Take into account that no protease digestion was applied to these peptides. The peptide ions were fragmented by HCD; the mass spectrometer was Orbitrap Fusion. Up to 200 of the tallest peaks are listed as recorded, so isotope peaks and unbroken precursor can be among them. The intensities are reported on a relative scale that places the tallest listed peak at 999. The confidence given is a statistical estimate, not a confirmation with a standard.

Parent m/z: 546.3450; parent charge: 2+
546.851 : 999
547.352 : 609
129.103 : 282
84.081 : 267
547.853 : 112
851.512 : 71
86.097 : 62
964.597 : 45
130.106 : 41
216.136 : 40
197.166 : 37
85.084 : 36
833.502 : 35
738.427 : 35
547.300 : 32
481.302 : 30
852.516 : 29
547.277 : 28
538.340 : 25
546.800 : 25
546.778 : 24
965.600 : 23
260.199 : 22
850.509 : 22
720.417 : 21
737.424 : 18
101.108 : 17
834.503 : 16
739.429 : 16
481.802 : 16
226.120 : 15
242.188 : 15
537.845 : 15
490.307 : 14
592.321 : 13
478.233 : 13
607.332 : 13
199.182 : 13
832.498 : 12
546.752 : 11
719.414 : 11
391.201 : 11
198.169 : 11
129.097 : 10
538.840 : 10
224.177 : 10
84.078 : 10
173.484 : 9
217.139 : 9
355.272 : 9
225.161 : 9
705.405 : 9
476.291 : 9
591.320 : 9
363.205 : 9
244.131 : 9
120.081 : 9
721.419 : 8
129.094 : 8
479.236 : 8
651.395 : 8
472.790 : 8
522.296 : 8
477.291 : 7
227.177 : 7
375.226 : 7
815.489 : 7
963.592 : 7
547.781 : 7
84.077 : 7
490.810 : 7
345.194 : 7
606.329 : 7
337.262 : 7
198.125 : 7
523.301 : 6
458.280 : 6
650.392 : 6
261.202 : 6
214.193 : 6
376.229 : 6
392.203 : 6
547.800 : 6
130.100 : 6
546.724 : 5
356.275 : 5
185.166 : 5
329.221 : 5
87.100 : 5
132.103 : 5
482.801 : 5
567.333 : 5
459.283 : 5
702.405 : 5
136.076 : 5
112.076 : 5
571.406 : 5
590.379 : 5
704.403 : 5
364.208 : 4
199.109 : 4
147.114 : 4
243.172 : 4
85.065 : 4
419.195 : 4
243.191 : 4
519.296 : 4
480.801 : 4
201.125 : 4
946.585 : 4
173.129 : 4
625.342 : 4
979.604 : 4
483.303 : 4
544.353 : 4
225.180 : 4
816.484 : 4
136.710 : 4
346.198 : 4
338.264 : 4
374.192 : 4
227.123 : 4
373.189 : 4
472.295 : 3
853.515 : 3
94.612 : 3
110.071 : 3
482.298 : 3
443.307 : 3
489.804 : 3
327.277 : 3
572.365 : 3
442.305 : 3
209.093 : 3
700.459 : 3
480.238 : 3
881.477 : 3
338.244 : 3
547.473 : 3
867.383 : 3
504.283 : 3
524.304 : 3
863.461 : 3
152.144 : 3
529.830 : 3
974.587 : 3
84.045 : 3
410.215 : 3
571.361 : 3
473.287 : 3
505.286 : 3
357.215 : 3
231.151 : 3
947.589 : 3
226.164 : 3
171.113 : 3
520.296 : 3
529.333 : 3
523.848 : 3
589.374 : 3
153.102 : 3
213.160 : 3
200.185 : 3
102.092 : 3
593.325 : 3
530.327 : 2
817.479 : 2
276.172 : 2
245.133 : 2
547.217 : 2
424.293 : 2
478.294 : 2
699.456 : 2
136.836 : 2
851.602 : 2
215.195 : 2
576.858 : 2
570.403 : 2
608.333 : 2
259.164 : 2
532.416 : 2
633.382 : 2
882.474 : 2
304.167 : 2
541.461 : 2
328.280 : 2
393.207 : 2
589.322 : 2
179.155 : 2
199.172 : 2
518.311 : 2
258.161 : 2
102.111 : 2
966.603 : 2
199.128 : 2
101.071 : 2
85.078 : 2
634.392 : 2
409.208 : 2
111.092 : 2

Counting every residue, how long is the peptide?
A total of 9 residues.

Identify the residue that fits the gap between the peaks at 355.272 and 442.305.
Gap: 87.033 | Match: serine (S) | Residue mass: 87.032

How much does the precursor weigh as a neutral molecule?
The m/z less the proton mass (1.00728), all multiplied by 2, is 1090.675 Da.

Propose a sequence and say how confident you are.
KLISKFDKL - secure

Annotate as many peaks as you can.
| m/z | ion |
|---|---|
| 84.081 | imm K-NH3 |
| 85.084 | imm K-NH3 isotope |
| 86.097 | imm L/I |
| 87.100 | imm L/I isotope |
| 101.108 | a1 |
| 102.111 | a1 isotope |
| 120.081 | imm F |
| 132.103 | y1 |
| 214.193 | a2 |
| 215.195 | a2 isotope |
| 224.177 | b2-H2O |
| 225.161 | b2-NH3 |
| 225.180 | b2-H2O isotope |
| 226.164 | b2-NH3 isotope |
| 242.188 | b2 |
| 243.172 | y2-NH3 |
| 243.191 | b2 isotope |
| 260.199 | y2 |
| 261.202 | y2 isotope |
| 327.277 | a3 |
| 337.262 | b3-H2O |
| 338.244 | b3-NH3 |
| 355.272 | b3 |
| 357.215 | y3-H2O |
| 375.226 | y3 |
| 424.293 | b4-H2O |
| 442.305 | b4 |
| 480.801 | b8 2+ |
| 504.283 | y4-H2O |
| 522.296 | y4 |
| 570.403 | b5 |
| 650.392 | y5 |
| 699.456 | b6-H2O |
| 719.414 | y6-H2O |
| 737.424 | y6 |
| 832.498 | b7 |
| 850.509 | y7 |
| 963.592 | y8 |

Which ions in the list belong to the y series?
y1, y2, y3, y4, y5, y6, y7 and y8.

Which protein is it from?
AT-rich interactive domain-containing protein 1A (ARID1A, O14497), residues 1804 to 1812.

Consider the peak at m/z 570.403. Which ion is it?
m/z 570.403 is assigned as b5, that is, the first 5 residues (KLISK), charge 1+.

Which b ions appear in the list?
b2, b3, b4, b5, b7 and b8.